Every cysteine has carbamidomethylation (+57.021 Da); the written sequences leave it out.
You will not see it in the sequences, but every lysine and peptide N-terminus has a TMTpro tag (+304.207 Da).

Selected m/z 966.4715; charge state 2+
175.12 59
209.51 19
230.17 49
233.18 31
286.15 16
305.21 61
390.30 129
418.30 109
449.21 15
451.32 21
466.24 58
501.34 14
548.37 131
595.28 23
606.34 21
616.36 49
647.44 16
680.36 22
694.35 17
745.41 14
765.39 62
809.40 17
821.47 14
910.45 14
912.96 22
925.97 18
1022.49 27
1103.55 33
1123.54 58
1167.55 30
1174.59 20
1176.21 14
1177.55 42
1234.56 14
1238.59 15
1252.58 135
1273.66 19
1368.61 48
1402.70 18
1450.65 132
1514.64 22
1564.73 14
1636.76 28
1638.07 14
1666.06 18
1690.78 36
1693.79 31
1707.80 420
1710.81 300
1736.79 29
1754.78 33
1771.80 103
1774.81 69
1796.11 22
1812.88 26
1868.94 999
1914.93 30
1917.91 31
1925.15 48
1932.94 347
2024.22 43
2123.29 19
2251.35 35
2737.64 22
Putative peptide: IM(ox)DETQEAVEYQR (confidence 99%)
Formula: C75[13C]7H131N19[15N]2O30S
Mass error: +0.9 ppm
Matched intensity: 28%
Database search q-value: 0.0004
Protein: Charged multivesicular body protein 6 (CHMP6, A0A9F3W1R6)
Position in protein: 105-117
Observed mass: 1930.928 Da
Order not shown by the fragments: M2-D3, Q6-E7, Y11-Q12
Fragment ions: 175.12 y1 | 286.15 y2-NH3 | 305.21 cleaved tag | 390.30 a1 | 418.30 b1 | 449.21 y3-NH3 | 466.24 y3 | 501.34 b2-CH4SO | 595.28 y4 | 616.36 b3-CH4SO | 680.36 b3 | 694.35 y5 | 745.41 b4-CH4SO | 765.39 y6 | 809.40 b4 | 910.45 b5 | 1022.49 y8 | 1103.55 b7-CH4SO | 1123.54 y9 | 1167.55 b7 | 1174.59 b8-CH4SO | 1234.56 y10-H2O | 1238.59 b8 | 1252.58 y10 | 1273.66 b9-CH4SO | 1402.70 b10-CH4SO | 1450.65 y12-CH4SO | 1514.64 y12

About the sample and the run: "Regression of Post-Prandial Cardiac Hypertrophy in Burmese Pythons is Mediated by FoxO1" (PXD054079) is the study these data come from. The sample was obtained from Python bivittatus. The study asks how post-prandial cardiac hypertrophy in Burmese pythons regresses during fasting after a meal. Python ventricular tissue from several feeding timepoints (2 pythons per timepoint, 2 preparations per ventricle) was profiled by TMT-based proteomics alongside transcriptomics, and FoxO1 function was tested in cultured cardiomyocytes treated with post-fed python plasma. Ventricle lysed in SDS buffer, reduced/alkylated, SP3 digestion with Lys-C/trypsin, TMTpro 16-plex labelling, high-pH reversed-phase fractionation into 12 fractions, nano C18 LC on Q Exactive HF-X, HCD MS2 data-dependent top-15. Protease for the digest: trypsin. Instrument | Q Exactive HF-X. Fragments with a clear isotope pattern were recalculated as singly charged ions.